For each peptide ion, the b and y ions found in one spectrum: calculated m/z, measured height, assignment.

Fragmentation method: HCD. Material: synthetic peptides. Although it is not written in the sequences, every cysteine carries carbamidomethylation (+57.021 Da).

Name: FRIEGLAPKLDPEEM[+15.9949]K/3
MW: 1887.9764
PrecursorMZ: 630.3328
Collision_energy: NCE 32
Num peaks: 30
147.11 110 y1
294.15 160 y2
304.18 30 b2
325.15 20 y5 2+
358.71 10 b6 2+
394.23 20 b7 2+
423.19 60 y3
503.25 30 y8 2+
546.30 60 b4
551.78 200 y9 2+
563.34 140 b10 2+
587.29 30 y10 2+
603.32 170 b5
620.86 649 b11 2+
649.29 569 y5
669.38 20 b12 2+
672.35 10 y12 2+
716.41 280 b6
733.90 110 b13 2+
764.31 110 y6
787.45 999 b7
793.41 20 y14 2+
798.43 140 b14 2+
871.94 30 b15 2+
877.40 140 y7
1005.49 40 y8
1012.59 60 b9
1102.54 50 y9
1125.68 20 b10
1240.70 50 b11

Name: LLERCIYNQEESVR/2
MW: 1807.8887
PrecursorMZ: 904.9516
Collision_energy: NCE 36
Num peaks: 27
175.12 999 y1
227.18 390 b2
274.19 160 y2
356.22 90 b3
361.22 629 y3
490.26 549 y4
512.32 320 b4
531.77 40 b8 2+
595.80 50 b9 2+
619.30 200 y5
660.32 100 b10 2+
672.35 170 b5
727.35 719 y11 2+
747.36 220 y6
785.43 300 b6
791.87 40 y12 2+
848.41 50 y13 2+
861.41 490 y7
948.50 390 b7
1024.47 949 y8
1062.54 310 b8
1137.55 390 y9
1190.60 180 b9
1297.58 519 y10
1319.64 260 b10
1448.68 200 b11
1535.72 90 b12

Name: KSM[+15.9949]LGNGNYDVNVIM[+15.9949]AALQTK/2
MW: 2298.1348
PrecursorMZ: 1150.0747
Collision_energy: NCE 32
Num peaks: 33
147.11 136 y1
216.13 91 b2
248.16 681 y2
363.17 545 b3
376.22 726 y3
476.25 227 b4
489.30 999 y4
533.28 91 b5
560.34 772 y5
631.38 636 y6
647.32 182 b6
655.30 227 b12 2+
704.34 91 b7
704.83 590 b13 2+
761.37 136 b14 2+
778.41 545 y7
818.38 227 b8
834.89 182 b15 2+
870.41 182 b16 2+
891.50 454 y8
962.47 91 b18 2+
981.45 182 b9
1096.47 363 b10
1104.61 363 y10
1195.54 227 b11
1203.68 182 y11
1309.58 182 b12
1318.70 227 y12
1408.65 363 b13
1481.77 136 y13
1521.74 227 b14
1652.83 136 y15
1766.87 91 y16

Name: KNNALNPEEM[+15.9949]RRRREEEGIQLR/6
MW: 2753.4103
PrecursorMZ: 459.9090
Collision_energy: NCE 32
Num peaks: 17
175.12 571 y1
208.63 12 y3 2+
243.15 119 b2
288.20 523 y2
357.19 571 b3
377.20 24 y9 3+
416.26 309 y3
428.23 999 b4
441.23 48 b8 2+
481.27 83 y11 3+
490.58 24 b12 3+
565.30 71 y9 2+
582.32 59 y13 3+
586.37 59 y5
700.70 71 y16 3+
715.41 48 y6
844.45 48 y7